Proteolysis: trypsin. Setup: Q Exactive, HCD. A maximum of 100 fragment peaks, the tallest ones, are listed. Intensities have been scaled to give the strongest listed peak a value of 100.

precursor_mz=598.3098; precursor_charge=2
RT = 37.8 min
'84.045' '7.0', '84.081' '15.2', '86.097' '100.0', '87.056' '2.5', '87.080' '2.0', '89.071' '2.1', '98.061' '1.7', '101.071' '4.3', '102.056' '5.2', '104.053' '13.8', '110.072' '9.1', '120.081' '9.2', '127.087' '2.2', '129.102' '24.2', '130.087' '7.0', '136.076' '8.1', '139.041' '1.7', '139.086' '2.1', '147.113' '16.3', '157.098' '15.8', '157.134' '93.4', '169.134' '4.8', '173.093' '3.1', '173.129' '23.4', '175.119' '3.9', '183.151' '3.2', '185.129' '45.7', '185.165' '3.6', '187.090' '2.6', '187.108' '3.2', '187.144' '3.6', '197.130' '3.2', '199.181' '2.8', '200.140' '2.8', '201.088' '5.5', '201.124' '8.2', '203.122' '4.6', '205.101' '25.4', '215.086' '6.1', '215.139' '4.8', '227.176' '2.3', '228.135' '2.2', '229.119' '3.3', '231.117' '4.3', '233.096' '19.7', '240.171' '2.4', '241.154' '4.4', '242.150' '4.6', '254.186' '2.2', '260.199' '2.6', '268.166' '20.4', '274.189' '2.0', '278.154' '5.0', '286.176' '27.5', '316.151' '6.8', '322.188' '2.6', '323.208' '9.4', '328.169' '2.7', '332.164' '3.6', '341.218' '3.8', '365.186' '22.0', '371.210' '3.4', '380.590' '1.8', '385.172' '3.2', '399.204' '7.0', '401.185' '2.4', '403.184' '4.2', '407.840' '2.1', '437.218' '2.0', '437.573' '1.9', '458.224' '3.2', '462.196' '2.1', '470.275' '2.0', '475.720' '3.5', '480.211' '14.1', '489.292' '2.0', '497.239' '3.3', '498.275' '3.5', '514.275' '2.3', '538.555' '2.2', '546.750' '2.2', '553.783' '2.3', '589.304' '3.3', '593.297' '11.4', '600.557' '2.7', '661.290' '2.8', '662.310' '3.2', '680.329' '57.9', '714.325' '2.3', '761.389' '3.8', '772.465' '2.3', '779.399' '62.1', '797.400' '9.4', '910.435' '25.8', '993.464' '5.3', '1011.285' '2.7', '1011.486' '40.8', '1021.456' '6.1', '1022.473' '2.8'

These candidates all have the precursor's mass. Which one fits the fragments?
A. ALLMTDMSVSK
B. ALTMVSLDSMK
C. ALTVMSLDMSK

The peptide is ALTMVSLDSMK (B). Matched fragment ions of the b and y series: 3 for A, 11 for B and 9 for C.

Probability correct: 99%
Interpreted peaks:
| m/z | ion |
|---|---|
| 147.113 | y1 |
| 278.154 | y2 |
| 365.186 | y3 |
| 480.211 | y4 |
| 593.297 | y5 |
| 680.329 | y6 |
| 779.399 | y7 |
| 910.435 | y8 |
| 1011.486 | y9 |
| 185.129 | b2 |
| 286.176 | b3 |
| 129.102 | y1-H2O |
| 130.087 | y1-NH3 |
| 761.389 | y7-H2O |
| 497.239 | y9-H2O++ |
| 553.783 | y10-H2O++ |
| 268.166 | b3-H2O |
| 399.204 | b4-H2O |
| 498.275 | b5-H2O |
| 157.134 | a2 |
| 589.304 | precursor-H2O++ |
| 173.129 | int. SL-CO |
| 187.108 | int. VS |
| 187.144 | int. LT-CO |
| 197.130 | int. LT-H2O |
| 201.124 | int. SL |
| 203.122 | int. MV-CO |
| 205.101 | int. TM-CO |
| 215.086 | int. TM-H2O |
| 215.139 | int. LT |
| 229.119 | int. LD |
| 231.117 | int. MV |
| 233.096 | int. TM |
| 316.151 | int. SLD |
| 332.164 | int. TMV |
| 403.184 | int. SLDS |
| 84.081 | K-NH3 immonium |
| 86.097 | L/I immonium |
| 104.053 | M immonium |